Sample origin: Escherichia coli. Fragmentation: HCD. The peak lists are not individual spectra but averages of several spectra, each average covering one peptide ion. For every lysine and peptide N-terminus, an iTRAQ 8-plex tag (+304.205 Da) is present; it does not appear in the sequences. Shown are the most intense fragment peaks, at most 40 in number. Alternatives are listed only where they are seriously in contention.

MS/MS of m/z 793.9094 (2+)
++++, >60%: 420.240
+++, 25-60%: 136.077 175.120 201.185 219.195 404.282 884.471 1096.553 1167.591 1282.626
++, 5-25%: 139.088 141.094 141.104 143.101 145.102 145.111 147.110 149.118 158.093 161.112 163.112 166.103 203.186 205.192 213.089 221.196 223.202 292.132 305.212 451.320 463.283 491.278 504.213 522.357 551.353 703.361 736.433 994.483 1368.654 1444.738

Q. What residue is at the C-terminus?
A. Arginine, symbol R.

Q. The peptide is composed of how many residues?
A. 11 residues in total.

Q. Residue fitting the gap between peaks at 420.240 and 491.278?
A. Subtraction gives 71.038, which matches the residue mass of alanine (A) (71.037).

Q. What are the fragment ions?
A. {"y1": 175.120, "y7": 884.471, "y9": 1096.553, "y10": 1167.591, "b1": 420.240, "b2": 491.278, "b4": 703.361, "b6": 994.483, "y1-17": 158.093, "a2": 463.283, "int(PD)": 213.089, "int(YQ)": 292.132, "int(PDYQ)": 504.213, "imm. Y": 136.077, "whole tag": 305.212}

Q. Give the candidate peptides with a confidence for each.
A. DAPDYQYLAAR, 0.99

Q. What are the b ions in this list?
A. b1, b2, b4 and b6.

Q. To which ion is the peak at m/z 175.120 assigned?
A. m/z 175.120 is labelled y1, which refers to the last residue (R), charge 1+.

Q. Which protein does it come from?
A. Ribonucleoside-diphosphate reductase 1 subunit alpha (nrdA, P00452), residues 73 to 83.

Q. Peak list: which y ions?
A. y1, y7, y9 and y10.